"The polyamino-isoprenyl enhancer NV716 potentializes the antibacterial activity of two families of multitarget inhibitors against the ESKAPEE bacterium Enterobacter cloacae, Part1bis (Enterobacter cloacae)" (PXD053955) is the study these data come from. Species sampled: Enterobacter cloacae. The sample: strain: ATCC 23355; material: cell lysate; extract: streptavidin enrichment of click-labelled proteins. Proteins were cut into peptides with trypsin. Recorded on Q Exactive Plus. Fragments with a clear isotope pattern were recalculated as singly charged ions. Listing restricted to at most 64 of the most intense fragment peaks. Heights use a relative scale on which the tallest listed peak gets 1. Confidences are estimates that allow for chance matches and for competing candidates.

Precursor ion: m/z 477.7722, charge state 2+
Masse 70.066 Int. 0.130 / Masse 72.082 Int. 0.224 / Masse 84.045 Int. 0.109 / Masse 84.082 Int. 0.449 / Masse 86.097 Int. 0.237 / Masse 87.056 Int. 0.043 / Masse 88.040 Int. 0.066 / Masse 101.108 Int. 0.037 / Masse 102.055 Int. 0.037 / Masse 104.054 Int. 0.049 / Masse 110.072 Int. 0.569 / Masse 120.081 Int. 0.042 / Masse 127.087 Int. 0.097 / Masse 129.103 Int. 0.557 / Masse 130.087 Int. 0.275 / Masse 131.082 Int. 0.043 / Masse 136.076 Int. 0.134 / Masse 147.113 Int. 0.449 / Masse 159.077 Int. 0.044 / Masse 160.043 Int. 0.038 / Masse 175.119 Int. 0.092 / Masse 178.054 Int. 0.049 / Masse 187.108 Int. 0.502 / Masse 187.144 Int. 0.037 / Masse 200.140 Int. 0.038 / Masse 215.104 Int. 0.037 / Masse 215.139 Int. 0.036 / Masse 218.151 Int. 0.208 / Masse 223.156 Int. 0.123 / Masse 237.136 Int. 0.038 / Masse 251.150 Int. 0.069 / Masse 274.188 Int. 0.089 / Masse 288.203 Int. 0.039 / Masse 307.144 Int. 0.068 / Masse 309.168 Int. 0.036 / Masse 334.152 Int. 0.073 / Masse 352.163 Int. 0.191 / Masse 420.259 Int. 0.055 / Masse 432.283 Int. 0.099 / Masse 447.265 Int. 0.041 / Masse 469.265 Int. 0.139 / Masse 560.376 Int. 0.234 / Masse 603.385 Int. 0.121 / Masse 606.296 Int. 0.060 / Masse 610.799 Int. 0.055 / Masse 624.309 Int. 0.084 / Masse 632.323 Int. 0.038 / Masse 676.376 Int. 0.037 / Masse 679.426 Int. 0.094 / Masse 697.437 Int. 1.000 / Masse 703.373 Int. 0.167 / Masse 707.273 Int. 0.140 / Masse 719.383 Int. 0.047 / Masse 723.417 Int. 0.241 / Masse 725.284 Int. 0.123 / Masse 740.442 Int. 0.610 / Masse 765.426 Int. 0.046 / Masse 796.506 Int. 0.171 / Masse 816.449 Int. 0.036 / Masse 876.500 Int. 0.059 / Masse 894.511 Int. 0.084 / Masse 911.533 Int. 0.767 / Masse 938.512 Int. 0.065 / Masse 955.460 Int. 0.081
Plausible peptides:
1. DVHK(carb)TIAK	90%
Modifications: carbamylation on K4; Calculated mass: 953.5294 Da; Error: +0.4 ppm; Explained intensity: 55%; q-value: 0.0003; Order not fixed by the main ion series: none
Fragment assignments: y1 147.113, y2 218.151, y4 432.283, y5 603.385, y6 740.442, y7++ 420.259, b2 215.104, b3 352.163, b5 624.309, y1-H2O 129.103, y1-NH3 130.087, y2-H2O 200.140, y6-NH3 723.417, b3-H2O 334.152, b5-H2O 606.296, b6-H2O 719.383, a1 88.040, a2 187.108, precursor-NH3++ 469.265, internal TI-CO 187.144, internal TI 215.139, internal VH 237.136, internal HK(carb) 309.168, imm(V) 72.082, imm(K-NH3) 84.082, imm(L/I) 86.097, imm(K) 101.108, imm(H) 110.072